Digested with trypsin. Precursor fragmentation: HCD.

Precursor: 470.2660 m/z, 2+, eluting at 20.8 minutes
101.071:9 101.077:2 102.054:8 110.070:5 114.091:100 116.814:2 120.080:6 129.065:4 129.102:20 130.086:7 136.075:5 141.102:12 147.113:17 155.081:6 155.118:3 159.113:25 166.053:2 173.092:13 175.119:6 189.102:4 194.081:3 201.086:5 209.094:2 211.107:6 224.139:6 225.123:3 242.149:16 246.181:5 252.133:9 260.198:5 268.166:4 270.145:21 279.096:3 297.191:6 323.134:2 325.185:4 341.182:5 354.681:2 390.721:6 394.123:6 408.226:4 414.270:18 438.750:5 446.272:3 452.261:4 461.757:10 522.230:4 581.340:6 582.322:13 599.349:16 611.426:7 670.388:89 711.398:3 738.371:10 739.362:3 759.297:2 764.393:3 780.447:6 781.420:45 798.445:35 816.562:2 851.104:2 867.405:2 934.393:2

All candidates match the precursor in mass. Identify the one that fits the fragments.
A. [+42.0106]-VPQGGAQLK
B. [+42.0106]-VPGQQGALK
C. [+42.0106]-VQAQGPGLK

C fits best. Series b and y, matched ions: 3 for A, 3 for B and 8 for C.

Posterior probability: 99%
Explained peaks:
147.113,y1
260.198,y2
414.270,y4
599.349,y6
670.388,y7
798.445,y8
270.145,b2
341.182,b3
129.102,y1-H2O
130.086,y1-NH3
582.322,y6-NH3
781.420,y8-NH3
252.133,b2-H2O
114.091,a1
242.149,a2
461.757,prec-NH3++
155.081,internal-GP
268.166,internal-PGL
325.185,internal-GPGL
101.071,immonium Q